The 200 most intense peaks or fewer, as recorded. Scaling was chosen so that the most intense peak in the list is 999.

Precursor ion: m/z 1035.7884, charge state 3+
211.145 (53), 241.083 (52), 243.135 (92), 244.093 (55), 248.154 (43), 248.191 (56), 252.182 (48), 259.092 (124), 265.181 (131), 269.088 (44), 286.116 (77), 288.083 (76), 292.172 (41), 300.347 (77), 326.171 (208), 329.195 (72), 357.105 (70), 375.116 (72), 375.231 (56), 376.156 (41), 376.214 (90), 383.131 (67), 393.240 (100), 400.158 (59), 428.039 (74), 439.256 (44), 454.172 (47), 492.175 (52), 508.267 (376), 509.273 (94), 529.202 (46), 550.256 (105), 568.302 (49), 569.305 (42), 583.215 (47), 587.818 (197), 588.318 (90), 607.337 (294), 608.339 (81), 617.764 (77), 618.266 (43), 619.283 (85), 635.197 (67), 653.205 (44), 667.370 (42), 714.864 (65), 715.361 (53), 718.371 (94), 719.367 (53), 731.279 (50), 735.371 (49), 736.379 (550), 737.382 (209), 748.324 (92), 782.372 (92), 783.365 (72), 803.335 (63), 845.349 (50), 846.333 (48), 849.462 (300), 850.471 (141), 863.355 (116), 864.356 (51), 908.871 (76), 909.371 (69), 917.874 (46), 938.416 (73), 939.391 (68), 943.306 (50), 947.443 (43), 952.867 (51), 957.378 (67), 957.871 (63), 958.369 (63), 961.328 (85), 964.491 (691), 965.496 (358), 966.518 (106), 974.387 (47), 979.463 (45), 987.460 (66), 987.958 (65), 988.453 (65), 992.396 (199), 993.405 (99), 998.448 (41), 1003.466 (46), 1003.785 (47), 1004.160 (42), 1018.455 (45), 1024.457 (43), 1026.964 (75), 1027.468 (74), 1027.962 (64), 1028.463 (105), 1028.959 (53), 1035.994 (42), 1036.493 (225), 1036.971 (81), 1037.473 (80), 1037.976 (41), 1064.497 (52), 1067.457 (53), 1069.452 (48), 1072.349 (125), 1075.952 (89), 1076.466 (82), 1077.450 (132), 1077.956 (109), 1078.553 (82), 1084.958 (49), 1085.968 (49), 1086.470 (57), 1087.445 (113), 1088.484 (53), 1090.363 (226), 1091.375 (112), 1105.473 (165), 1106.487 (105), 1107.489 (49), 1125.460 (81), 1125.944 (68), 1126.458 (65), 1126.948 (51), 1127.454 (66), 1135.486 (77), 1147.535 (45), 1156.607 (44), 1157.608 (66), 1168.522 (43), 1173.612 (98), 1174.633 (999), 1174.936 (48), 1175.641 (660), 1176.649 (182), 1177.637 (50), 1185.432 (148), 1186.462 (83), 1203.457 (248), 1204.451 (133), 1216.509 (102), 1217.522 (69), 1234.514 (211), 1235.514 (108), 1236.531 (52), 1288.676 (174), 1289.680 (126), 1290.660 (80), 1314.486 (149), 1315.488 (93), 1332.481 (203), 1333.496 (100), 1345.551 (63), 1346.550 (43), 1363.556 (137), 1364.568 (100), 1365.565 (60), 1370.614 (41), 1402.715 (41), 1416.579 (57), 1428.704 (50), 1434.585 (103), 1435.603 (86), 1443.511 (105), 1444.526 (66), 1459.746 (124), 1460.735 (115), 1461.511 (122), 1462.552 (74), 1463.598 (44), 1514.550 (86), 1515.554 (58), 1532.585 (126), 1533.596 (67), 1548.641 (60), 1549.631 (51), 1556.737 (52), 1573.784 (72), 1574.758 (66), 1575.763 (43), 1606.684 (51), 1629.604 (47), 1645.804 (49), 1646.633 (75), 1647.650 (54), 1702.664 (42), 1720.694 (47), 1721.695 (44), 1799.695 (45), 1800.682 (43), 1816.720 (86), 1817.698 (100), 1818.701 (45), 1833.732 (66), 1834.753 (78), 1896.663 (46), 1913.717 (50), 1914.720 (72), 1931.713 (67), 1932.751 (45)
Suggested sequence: ER[Label:13C(6)]EES[Phospho]EDELEEANGNNPIDIEVDQNK[Label:2H(4)]
Certainty: 0.99
Other candidates: n/a
Chemical formula: C115[13C]6H188[2H]4N35O58P; Theoretical neutral mass: 3104.3340 Da; Mass error: +3.0 ppm; Precursor neutral mass: 3104.343 Da; Order not fixed by the main ion series: E1-R2, S5-D7, P17-I18, N25-K26
Ion assignments: 211.145: PI internal | 241.083: EE-H2O internal | 243.135: EL internal | 244.093: DQ internal | 248.154: y2-NH3 | 259.092: EE internal | 265.181: y2 | 286.116: NGN internal | 292.172: b2 | 326.171: PID internal | 375.231: y3-H2O | 376.214: y3-NH3 | 393.240: y3 | 400.158: NGNN internal | 439.256: PIDI internal | 508.267: y4 | 509.273: y4 M+1 | 550.256: b4 | 568.302: PIDIE internal | 587.818: y10^2 | 588.318: y10^2 M+1 | 607.337: y5 | 608.339: y5 M+1 | 617.764: b10-H3PO4^2 | 618.266: b10-H3PO4^2 M+1 | 619.283: b5-H3PO4 | 667.370: PIDIEV internal | 718.371: y6-H2O | 731.279: b11^2 | 736.379: y6 | 737.382: y6 M+1 | 748.324: b6-H3PO4 | 803.335: b14-H3PO4^2 | 849.462: y7 | 850.471: y7 M+1 | 863.355: b7-H3PO4 | 864.356: b7-H3PO4 M+1 | 943.306: b7-H2O | 957.378: b16-H2O^2 | 957.871: b16-H2O^2 M+1 | 958.369: b16-H2O^2 M+2 | 961.328: b7 | 964.491: y8 | 965.496: y8 M+1 | 992.396: b8-H3PO4 | 993.405: b8-H3PO4 M+1 | 1064.497: y19-NH3^2 | 1072.349: b8-H2O | 1090.363: b8 | 1091.375: b8 M+1 | 1105.473: b9-H3PO4 | 1156.607: y10-H2O | 1157.608: y10-NH3 | 1174.633: y10 | 1175.641: y10 M+1 | 1176.649: y10 M+2 | 1185.432: b9-H2O | 1203.457: b9 | 1204.451: b9 M+1 | 1234.514: b10-H3PO4 | 1235.514: b10-H3PO4 M+1 | 1288.676: y11 | 1289.680: y11 M+1 | 1314.486: b10-H2O | 1315.488: b10-H2O M+1 | 1332.481: b10 | 1333.496: b10 M+1 | 1363.556: b11-H3PO4 | 1364.568: b11-H3PO4 M+1 | 1365.565: b11-H3PO4 M+2 | 1402.715: y12 | 1434.585: b12-H3PO4 | 1443.511: b11-H2O | 1444.526: b11-H2O M+1 | 1459.746: y13 | 1514.550: b12-H2O | 1515.554: b12-H2O M+1 | 1532.585: b12 | 1533.596: b12 M+1 | 1548.641: b13-H3PO4 | 1556.737: y14-NH3 | 1573.784: y14 | 1629.604: b13-NH3 | 1646.633: b13 | 1647.650: b13 M+1 | 1799.695: b15-H2O | 1817.698: b15 | 1818.701: b15 M+1 | 1833.732: b16-H3PO4 | 1913.717: b16-H2O | 1914.720: b16-NH3 | 1931.713: b16

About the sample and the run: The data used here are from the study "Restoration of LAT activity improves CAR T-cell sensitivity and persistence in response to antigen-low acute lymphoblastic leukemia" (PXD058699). Organism: Homo sapiens. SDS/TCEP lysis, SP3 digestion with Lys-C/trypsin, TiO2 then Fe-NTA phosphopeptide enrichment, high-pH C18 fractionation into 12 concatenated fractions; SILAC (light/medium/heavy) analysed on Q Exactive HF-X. Recorded for this sample: strain: Jurkat (CD22BBz CAR clone) co-incubated with NALM6; material: cells; time: 15 min co-incubation; extract: phosphopeptides (TiO2 and Fe-NTA enrichment); fraction: high pH fraction 6. Digestion of the proteins employed trypsin. MS/MS on Q Exactive HF-X, fragmentation by HCD.